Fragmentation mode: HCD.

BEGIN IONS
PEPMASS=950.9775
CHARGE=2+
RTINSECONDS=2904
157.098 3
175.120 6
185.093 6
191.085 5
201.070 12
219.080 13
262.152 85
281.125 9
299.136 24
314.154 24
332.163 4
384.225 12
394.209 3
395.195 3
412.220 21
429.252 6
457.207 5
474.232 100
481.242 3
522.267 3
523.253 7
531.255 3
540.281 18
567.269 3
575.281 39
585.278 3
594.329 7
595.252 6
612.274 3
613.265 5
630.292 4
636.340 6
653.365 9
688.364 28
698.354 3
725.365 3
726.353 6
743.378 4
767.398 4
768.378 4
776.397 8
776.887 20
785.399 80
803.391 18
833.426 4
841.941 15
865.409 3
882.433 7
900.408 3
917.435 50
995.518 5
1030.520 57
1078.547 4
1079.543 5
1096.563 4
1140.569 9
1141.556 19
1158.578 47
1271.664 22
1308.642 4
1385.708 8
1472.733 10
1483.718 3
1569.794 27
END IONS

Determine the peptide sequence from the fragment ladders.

The neutral mass calculated from the precursor m/z 950.9775 and charge 2+ is 1899.940 Da.

The y ladder begins at 19.018 (water plus a proton) and is read from the C-terminus:
y1 175.120: +156.102 = R
y2 262.152: +87.032 = S
y4 474.232: +212.080 = a gap that could be D + P
y5 575.281: +101.049 = T
y6 688.364: +113.083 = L/I
y7 803.391: +115.027 = D
y8 917.435: +114.044 = N
y9 1030.520: +113.085 = L/I
y10 1158.578: +128.058 = Q
y11 1271.664: +113.086 = L/I
y12 1385.708: +114.044 = N
y13 1472.733: +87.025 = S
y14 1569.794: +97.061 = P
Delta mass, final y ion to intact peptide (MH+): 331.15 = unidentified residues

Start at 1.007 (a proton) and follow the b series from the N-terminus:
b2 219.080: +218.073 = a gap that could be A + M(+15.99), or M + S
b3 332.163: +113.083 = L/I
b(n) 630.292: +298.129 = unidentified residues
b(n) 743.378: +113.086 = L/I

What the steps support is [218.073 Da]LPSNLQLNDLT[212.080 Da]SR; they leave the rest open. Mass does not tell L from I, so L stands for either.

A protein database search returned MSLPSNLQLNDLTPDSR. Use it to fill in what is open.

MS accounts for the 218.073 gap (calc. 218.073).
PD accounts for the 212.080 gap (calc. 212.080).
Peptide mass: 1899.936 Da (calculated).

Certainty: confident, 99%
Assignments: 175.12 = y1, 262.15 = y2, 474.23 = y4, 575.28 = y5, 688.36 = y6, 803.39 = y7, 917.44 = y8, 1030.52 = y9, 1158.58 = y10, 1271.66 = y11, 636.34 = y11²⁺, 1385.71 = y12, 1472.73 = y13, 1569.79 = y14, 785.40 = y14²⁺, 841.94 = y15²⁺, 219.08 = b2, 332.16 = b3, 630.29 = b6, 743.38 = b7, 457.21 = y4-NH3, 900.41 = y8-NH3, 1140.57 = y10-H2O, 1141.56 = y10-NH3, 776.40 = y14-H2O²⁺, 776.89 = y14-NH3²⁺, 833.43 = y15-NH3²⁺, 201.07 = b2-H2O, 314.15 = b3-H2O, 613.27 = b6-NH3, 725.37 = b7-H2O, 726.35 = b7-NH3, 191.09 = a2, 157.10 = int(PS-CO), 185.09 = int(PS), 281.13 = int(PSN-H2O), 299.14 = int(PSN), 412.22 = int(LPSN), 540.28 = int(PSNLQ), 653.37 = int(PSNLQL)